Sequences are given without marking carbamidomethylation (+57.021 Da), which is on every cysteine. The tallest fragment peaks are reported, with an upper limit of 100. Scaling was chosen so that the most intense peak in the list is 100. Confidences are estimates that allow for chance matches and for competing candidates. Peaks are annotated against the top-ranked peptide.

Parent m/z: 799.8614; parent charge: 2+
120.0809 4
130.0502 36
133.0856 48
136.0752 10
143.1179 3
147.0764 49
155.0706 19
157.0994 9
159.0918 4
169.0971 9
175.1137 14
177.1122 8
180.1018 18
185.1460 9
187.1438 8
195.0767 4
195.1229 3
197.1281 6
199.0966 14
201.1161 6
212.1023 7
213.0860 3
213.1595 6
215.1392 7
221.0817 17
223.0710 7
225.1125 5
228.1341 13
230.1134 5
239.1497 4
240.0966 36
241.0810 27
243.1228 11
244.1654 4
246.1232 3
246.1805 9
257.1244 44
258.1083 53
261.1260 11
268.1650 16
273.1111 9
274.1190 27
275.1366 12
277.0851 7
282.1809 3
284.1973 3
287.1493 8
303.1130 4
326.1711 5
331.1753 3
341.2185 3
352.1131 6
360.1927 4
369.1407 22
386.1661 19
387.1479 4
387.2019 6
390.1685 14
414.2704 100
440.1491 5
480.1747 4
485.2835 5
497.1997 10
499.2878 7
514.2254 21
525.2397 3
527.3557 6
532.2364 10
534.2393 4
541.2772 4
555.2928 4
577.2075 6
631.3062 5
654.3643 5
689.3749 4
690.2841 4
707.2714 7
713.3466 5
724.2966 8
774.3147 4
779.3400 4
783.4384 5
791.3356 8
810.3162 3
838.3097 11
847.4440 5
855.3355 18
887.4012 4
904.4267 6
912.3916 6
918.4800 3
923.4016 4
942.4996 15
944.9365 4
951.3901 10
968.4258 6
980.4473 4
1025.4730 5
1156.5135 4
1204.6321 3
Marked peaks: 147.0764 is y1, 275.1366 is y2, 532.2364 is y4, 631.3062 is y5, 261.1260 is b2, 390.1685 is b3, 724.2966 is b6, 855.3355 is b7, 968.4258 is b8, 130.0502 is y1-NH3, 257.1244 is y2-H2O, 258.1083 is y2-NH3, 386.1661 is y3-H2O, 387.1479 is y3-NH3, 514.2254 is y4-H2O, 197.1281 is b2-CH4SO, 326.1711 is b3-CH4SO, 707.2714 is b6-NH3, 791.3356 is b7-CH4SO, 838.3097 is b7-NH3, 904.4267 is b8-CH4SO, 951.3901 is b8-NH3, 303.1130 is int. GNM, 341.2185 is int. LVQ, 440.1491 is int. M(+15.99)EY, 136.0752 is imm Y
Rank 1: LM(+15.99)EYGNMLVQEQQ, probability 0.99
PTMs: oxidation on M2
Molecular formula: C67H107N17O24S2
Monoisotopic mass: 1597.7116 Da
Precursor mass error: -2.1 ppm
Cleavages seen: 8 of 12
Termini: one end was not made by the enzyme
Order taken from the database: L1-M2, Y4-N6, Q10-E11

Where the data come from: Sample details: organism: Physcomitrella patens. Digestion of the proteins employed trypsin. Analysis was carried out on Q Exactive.